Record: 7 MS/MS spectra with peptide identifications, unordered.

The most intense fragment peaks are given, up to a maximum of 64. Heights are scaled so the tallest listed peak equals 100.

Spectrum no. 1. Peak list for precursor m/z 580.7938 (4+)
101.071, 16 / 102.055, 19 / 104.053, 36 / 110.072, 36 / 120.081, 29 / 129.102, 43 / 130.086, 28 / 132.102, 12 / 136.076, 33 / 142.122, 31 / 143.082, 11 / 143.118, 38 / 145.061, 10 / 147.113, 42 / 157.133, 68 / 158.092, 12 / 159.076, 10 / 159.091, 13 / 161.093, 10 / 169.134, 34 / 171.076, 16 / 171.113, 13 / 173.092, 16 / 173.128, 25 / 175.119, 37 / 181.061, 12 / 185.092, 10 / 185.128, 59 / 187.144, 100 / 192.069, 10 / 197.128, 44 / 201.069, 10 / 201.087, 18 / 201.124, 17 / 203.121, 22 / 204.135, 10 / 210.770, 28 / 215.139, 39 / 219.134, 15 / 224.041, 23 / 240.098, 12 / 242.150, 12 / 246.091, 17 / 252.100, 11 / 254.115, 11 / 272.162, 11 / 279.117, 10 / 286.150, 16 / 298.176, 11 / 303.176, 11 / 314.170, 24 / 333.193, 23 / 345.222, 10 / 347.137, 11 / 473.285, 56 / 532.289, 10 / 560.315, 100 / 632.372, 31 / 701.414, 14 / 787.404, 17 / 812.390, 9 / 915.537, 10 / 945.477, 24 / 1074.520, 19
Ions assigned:
101.071 → imm Q
102.055 → imm E
104.053 → imm M
110.072 → imm H
136.076 → imm Y
157.133 → a2
158.092 → y1-NH3
175.119 → y1
185.128 → b2
242.150 → int. GAL
272.162 → int. LGT
286.150 → y2-NH3
303.176 → y2
314.170 → b3
347.137 → int. MSGA
473.285 → y4
560.315 → y5
Proposed sequence: IAELGTMHRYEMSGALSGLQR
Confidence: strong
Calculated mass: 2319.1464 Da

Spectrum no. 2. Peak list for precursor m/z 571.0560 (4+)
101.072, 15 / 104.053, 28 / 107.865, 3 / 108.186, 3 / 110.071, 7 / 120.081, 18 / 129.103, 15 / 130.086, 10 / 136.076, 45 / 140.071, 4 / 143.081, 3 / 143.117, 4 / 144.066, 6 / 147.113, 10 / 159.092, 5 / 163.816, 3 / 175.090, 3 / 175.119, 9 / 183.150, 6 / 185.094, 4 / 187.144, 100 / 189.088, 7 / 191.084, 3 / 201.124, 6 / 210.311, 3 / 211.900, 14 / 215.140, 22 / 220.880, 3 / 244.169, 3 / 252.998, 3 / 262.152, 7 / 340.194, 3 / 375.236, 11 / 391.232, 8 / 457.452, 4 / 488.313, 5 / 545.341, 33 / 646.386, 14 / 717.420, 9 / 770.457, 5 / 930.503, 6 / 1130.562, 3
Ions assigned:
104.053 → imm M
136.076 → imm Y
143.081 → int. AA
175.119 → y1
187.144 → a2
201.124 → int. IS
215.140 → b2
262.152 → y2
375.236 → y3
488.313 → y4
545.341 → y5
646.386 → y6
717.420 → y7
770.457 → y8-H2O
930.503 → b8
Proposed sequence: TIYADRPIITMSMAATGLISR
Confidence: strong
Calculated mass: 2280.1970 Da

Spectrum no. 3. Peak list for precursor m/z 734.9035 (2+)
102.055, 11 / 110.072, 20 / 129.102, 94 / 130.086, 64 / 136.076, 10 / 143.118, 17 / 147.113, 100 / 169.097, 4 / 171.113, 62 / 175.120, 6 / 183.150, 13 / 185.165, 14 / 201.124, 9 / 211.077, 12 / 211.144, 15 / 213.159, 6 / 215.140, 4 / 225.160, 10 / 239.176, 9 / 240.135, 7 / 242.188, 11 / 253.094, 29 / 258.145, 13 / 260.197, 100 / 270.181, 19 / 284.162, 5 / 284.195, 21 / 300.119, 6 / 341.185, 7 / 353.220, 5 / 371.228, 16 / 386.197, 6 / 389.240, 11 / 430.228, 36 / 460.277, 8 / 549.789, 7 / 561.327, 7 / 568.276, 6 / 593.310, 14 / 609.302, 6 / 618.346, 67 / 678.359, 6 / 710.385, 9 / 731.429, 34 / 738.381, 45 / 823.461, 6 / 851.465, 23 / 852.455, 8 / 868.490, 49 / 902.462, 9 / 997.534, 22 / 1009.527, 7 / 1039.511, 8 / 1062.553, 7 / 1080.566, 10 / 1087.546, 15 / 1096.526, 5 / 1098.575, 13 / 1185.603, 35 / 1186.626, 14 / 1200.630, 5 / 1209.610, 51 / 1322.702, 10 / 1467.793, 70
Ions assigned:
102.055 → imm E
110.072 → imm H
129.102 → y1-H2O
130.086 → y1-NH3
143.118 → a2
147.113 → y1
171.113 → b2
201.124 → int. LS
240.135 → int. GLS-H2O
242.188 → y2-H2O
258.145 → int. GLS
260.197 → y2
284.195 → b3
353.220 → b4-H2O
371.228 → b4
389.240 → y3
460.277 → y4
549.789 → y10²⁺
561.327 → y5
593.310 → y11²⁺
618.346 → y6
678.359 → y13²⁺
710.385 → a7
731.429 → y7
738.381 → b7
851.465 → b8
868.490 → y8
997.534 → y9
1009.527 → b10
1062.553 → b11-H2O
1080.566 → b11
1098.575 → y10
1185.603 → y11
1209.610 → b12
1322.702 → b13
Proposed sequence: LGLSTEHIGTAELK
Confidence: very strong
Calculated mass: 1467.7933 Da

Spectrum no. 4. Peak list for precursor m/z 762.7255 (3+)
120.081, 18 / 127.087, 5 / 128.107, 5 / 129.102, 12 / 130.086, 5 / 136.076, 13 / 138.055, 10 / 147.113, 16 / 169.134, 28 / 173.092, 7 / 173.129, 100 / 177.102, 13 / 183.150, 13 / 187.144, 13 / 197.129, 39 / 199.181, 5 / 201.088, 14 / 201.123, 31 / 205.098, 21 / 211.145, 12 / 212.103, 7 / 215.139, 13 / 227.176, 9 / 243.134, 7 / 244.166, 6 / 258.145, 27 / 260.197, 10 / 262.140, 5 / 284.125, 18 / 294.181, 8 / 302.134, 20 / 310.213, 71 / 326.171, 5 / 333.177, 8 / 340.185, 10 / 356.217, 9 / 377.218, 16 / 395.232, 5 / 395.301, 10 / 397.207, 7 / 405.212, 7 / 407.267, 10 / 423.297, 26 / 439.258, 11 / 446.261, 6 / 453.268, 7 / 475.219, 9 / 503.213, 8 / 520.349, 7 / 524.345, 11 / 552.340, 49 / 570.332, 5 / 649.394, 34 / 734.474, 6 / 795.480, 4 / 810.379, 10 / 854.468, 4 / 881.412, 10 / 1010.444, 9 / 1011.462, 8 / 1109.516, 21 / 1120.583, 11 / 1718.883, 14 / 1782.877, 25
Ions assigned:
120.081 → imm F
129.102 → y1-H2O
130.086 → y1-NH3
147.113 → y1
173.129 → a2
201.123 → b2
258.145 → b3
262.140 → y2
333.177 → y3
377.218 → a4
405.212 → b4
446.261 → y4
854.468 → y8
1120.583 → y10
1718.883 → y16-CH4SO
1782.877 → y16
Proposed sequence: SIGFVPTM[Oxidation]GFLHEGHLTLADK
Confidence: very strong
Calculated mass: 2285.1514 Da

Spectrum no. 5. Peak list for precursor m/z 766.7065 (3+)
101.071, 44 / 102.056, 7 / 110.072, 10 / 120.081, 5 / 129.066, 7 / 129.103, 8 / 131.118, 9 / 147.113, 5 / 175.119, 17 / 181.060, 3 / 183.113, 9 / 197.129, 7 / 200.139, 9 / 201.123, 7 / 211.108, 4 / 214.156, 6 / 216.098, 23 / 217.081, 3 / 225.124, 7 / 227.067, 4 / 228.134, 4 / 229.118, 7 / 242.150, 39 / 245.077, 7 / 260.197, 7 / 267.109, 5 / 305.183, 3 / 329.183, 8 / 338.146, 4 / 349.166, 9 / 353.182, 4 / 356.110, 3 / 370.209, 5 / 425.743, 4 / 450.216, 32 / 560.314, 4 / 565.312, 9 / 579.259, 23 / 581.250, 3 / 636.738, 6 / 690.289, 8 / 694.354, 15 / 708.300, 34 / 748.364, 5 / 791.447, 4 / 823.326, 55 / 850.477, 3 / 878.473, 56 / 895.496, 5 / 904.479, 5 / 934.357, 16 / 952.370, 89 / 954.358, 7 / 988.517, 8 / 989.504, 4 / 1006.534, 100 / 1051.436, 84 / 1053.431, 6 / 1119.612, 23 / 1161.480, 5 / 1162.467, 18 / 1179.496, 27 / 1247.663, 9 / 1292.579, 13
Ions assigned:
101.071 → imm Q
102.056 → imm E
110.072 → imm H
175.119 → y1
200.139 → int. NL-CO
201.123 → int. VE-CO
211.108 → int. VE-H2O
214.156 → int. IQ-CO
216.098 → b2
217.081 → int. ED-CO
227.067 → int. ED-H2O
228.134 → int. NL
229.118 → int. VE
242.150 → int. IQ
245.077 → int. ED
267.109 → int. HE
329.183 → b3
338.146 → int. HEA
349.166 → y2
370.209 → int. QIQ
450.216 → y3
560.314 → b10²⁺
565.312 → b5
579.259 → y4
581.250 → y9-H2O²⁺
690.289 → y5-H2O
694.354 → b6
708.300 → y5
748.364 → b7-NH3
823.326 → y6
850.477 → a8
878.473 → b8
934.357 → y7-H2O
952.370 → y7
988.517 → b9-H2O
989.504 → b9-NH3
1006.534 → b9
1051.436 → y8
1119.612 → b10
1161.480 → y9-H2O
1162.467 → y9-NH3
1179.496 → y9
1292.579 → y10
Proposed sequence: TNLVHEAIQIQVEDEETC[+71.0371]R
Confidence: strong

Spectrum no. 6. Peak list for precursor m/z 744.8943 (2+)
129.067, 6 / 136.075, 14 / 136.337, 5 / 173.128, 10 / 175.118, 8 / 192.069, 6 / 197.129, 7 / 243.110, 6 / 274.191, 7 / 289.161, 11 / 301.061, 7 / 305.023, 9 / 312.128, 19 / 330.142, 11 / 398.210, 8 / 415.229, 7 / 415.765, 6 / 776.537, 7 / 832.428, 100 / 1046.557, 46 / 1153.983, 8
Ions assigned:
129.067 → b2
175.118 → y1
243.110 → b3
289.161 → y2
312.128 → b4-H2O
330.142 → b4
415.229 → int. IPGF
832.428 → y7
1046.557 → y9
Proposed sequence: AGNSITIPGFLENR
Confidence: very strong
Calculated mass: 1487.7732 Da

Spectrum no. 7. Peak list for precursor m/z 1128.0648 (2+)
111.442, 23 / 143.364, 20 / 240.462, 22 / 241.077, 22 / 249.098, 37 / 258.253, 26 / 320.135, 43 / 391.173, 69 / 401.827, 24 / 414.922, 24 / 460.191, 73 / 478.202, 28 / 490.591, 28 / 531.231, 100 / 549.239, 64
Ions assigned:
249.098 → b2
320.135 → b3
391.173 → b4
460.191 → b5-H2O
478.202 → b5
531.231 → b6-H2O
549.239 → b6
Proposed sequence: [Gln->pyro-Glu]-QHAASAITPVIFTNTSEEDLK
Confidence: strong
Calculated mass: 2254.1117 Da

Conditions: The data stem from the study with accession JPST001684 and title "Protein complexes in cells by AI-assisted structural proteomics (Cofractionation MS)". The sample derives from Bacillus subtilis subsp. subtilis str. 168. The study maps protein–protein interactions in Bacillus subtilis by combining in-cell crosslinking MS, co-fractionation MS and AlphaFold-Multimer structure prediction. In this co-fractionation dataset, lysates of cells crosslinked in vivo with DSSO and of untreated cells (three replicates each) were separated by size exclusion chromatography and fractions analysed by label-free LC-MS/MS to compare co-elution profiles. enzyme=trypsin. MS instrument: Q Exactive.